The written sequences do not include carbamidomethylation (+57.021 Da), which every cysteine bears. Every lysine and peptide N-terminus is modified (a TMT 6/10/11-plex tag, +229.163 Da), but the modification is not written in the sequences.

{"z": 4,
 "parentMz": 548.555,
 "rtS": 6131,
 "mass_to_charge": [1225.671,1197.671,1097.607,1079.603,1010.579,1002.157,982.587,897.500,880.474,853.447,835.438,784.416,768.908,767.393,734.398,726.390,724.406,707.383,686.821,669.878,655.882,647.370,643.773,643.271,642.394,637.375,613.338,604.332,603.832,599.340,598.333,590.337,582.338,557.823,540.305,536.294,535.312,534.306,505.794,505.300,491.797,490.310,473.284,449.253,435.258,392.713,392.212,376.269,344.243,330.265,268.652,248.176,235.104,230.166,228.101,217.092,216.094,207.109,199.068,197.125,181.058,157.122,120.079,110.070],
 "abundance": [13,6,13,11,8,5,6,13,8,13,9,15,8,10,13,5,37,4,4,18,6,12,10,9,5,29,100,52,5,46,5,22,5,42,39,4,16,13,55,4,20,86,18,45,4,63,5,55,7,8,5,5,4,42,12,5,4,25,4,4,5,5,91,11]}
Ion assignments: y1 +K = 376.269; y2 +N = 490.310; y3 +F = 637.375; y4 +S = 724.406; y5 +E = 853.447; b4 = 784.416; b4 2+ = 392.713; b5 +L = 897.500; b5 2+ = 449.253; b6 +I = 1010.579; b6 2+ = 505.794; b7 +S = 1097.607; b8 +Q = 1225.671; b8 2+ = 613.338; b9 2+ +L = 669.878; b10 2+ +E = 734.398; y2-NH3 = 473.284; y4-NH3 = 707.383; y5-H2O = 835.438; b4-NH3 = 767.393; b5-NH3 = 880.474; b7-H2O = 1079.603; b7-H2O 2+ = 540.305; b8-H2O 2+ = 604.332; b11-H2O 2+ = 768.908; a6 = 982.587; a8 = 1197.671; internal-SF-CO = 207.109; internal-SQ = 216.094; internal-SF-H2O = 217.092; internal-SF = 235.104; Imm-F = 120.079; intact tag = 230.166
Sequences that fit:
1. RPWDLISQLESFNK, almost certain, 99%
Chemical formula: C95[13C]8H161N23[15N]2O27
Theoretical neutral mass: 2190.2203 Da
Intensity explained: 75%
Backbone bonds with an ion: 10 of 13
Source protein: Junctional cadherin 5-associated protein (Jcad, Q5DTX6)
Protein positions: 821-834
Organism: Mus musculus
Neutral mass: 2190.191 Da
Order not fixed by the main ion series: R1-D4

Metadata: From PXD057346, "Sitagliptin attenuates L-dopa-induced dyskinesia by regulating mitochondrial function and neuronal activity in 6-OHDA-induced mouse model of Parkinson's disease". organism=Mus musculus. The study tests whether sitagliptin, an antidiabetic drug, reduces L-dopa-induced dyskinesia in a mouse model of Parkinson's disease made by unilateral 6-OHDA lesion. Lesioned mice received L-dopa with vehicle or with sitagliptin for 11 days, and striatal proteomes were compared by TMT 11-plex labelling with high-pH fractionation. Sample conditions: run type: fraction series; material: striatum; mixed conditions: vehicle + L-dopa and sitagliptin + L-dopa; fraction: fraction 03. Protein digestion was performed with trypsin. Instrument: Orbitrap Exploris 240 (fragmentation by HCD).